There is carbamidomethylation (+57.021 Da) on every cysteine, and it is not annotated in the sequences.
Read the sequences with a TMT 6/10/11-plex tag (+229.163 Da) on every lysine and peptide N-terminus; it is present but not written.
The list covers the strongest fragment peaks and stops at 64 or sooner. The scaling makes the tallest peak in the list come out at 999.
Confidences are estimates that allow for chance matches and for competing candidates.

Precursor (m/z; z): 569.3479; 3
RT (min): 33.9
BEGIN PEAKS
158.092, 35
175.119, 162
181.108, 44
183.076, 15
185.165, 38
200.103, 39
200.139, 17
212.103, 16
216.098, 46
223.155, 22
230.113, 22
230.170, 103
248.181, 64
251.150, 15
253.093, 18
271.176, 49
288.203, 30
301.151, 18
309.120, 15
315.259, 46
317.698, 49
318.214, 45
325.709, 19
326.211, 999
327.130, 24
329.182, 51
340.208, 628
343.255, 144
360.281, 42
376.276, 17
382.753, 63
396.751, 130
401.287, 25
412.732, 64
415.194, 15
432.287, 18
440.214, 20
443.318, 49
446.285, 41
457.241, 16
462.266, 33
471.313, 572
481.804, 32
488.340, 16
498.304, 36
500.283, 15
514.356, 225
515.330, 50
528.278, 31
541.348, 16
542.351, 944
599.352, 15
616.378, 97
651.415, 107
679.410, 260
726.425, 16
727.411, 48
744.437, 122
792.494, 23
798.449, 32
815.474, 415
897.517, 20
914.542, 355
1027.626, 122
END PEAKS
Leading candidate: LQAHLVAQTNLLR
ID confidence: very strong, 99%
Mods: only the fixed ones | Elemental formula: C73[13C]4H133N22[15N]O20 | Intensity explained: 76% | Source protein: Myc box-dependent-interacting protein 1 (Bin1, O08839) | Species: Rattus norvegicus | Observed mass: 1705.022 Da | Order not fixed by the main ion series: none
Fragment assignments:
BEGIN PEAKS
158.092, 35 <y1-NH3>
175.119, 162 <y1>
181.108, 44 <?>
183.076, 15 <?>
185.165, 38 <?>
200.103, 39 <int QA>
200.139, 17 <?>
212.103, 16 <int QT-H2O>
216.098, 46 <int TN>
223.155, 22 <int HL-CO>
230.113, 22 <int QT>
230.170, 103 <tag ion>
248.181, 64 <?>
251.150, 15 <int HL>
253.093, 18 <?>
271.176, 49 <y2-NH3>
288.203, 30 <y2>
301.151, 18 <int AQT>
309.120, 15 <?>
315.259, 46 <a1>
317.698, 49 <?>
318.214, 45 <?>
325.709, 19 <?>
326.211, 999 <?>
327.130, 24 <?>
329.182, 51 <int TNL>
340.208, 628 <b4++>
343.255, 144 <b1>
360.281, 42 <?>
376.276, 17 <?>
382.753, 63 <?>
396.751, 130 <b5++>
401.287, 25 <y3>
412.732, 64 <?>
415.194, 15 <int AQTN>
432.287, 18 <?>
440.214, 20 <?>
443.318, 49 <a2>
446.285, 41 <b6++>
457.241, 16 <int QTNL>
462.266, 33 <?>
471.313, 572 <b2>
481.804, 32 <b7++>
488.340, 16 <?>
498.304, 36 <y4-NH3>
500.283, 15 <?>
514.356, 225 <a3>
515.330, 50 <y4>
528.278, 31 <?>
541.348, 16 <?>
542.351, 944 <b3>
599.352, 15 <y5-NH3>
616.378, 97 <y5>
651.415, 107 <a4>
679.410, 260 <b4>
726.425, 16 <y6-H2O>
727.411, 48 <y6-NH3>
744.437, 122 <y6>
792.494, 23 <b5>
798.449, 32 <y7-NH3>
815.474, 415 <y7>
897.517, 20 <y8-NH3>
914.542, 355 <y8>
1027.626, 122 <y9>
END PEAKS

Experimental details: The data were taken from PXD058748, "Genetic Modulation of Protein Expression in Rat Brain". Derived from Rattus norvegicus. Experimental condition: material: whole brain. The proteins were cleaved with trypsin. The measurements used Orbitrap Fusion as the mass spectrometer and HCD for fragmentation.